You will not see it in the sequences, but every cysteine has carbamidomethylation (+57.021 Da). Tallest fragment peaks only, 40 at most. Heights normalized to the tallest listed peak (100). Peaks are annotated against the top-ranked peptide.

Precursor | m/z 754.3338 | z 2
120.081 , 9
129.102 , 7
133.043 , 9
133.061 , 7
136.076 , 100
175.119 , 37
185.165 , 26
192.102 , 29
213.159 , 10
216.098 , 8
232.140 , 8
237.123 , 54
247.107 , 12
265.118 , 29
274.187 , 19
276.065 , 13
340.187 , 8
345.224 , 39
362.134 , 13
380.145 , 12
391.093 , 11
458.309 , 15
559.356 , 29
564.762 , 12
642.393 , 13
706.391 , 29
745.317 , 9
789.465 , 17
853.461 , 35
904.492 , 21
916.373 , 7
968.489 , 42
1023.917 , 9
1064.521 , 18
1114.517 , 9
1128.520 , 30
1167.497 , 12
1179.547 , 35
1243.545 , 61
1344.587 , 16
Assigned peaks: 175.12 -> y1; 274.19 -> y2; 345.22 -> y3; 458.31 -> y4; 559.36 -> y5; 706.39 -> y6; 853.46 -> y7; 968.49 -> y8; 1128.52 -> y9; 564.76 -> y9++; 1243.55 -> y10; 1344.59 -> y11; 265.12 -> b2; 380.15 -> b3; 642.39 -> y6-CH4SO; 789.47 -> y7-CH4SO; 904.49 -> y8-CH4SO; 1064.52 -> y9-CH4SO; 1179.55 -> y10-CH4SO; 247.11 -> b2-H2O; 362.13 -> b3-H2O; 237.12 -> a2; 276.07 -> int DC; 391.09 -> int DCD; 120.08 -> imm. F; 133.04 -> imm. C(cam); 136.08 -> imm. Y
Interpretation: YTDCDFM[+15.9949]TLAVR (prob. 0.99)
Elemental formula: C64H98N16O22S2 | Monoisotopic mass: 1506.6483 Da | Precursor mass error: +3.1 ppm | Observed mass: 1506.653 Da | Order not fixed by the main ion series: none

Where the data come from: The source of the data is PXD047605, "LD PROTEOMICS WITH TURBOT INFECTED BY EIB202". The sample comes from Scophthalmus maximus. Conditions of this sample: material: liver lipid droplets; time: 48 hours post-injection; treatment: PBS injection (control). Digestion of the proteins employed trypsin. Recorded with HCD fragmentation (instrument: Q Exactive HF).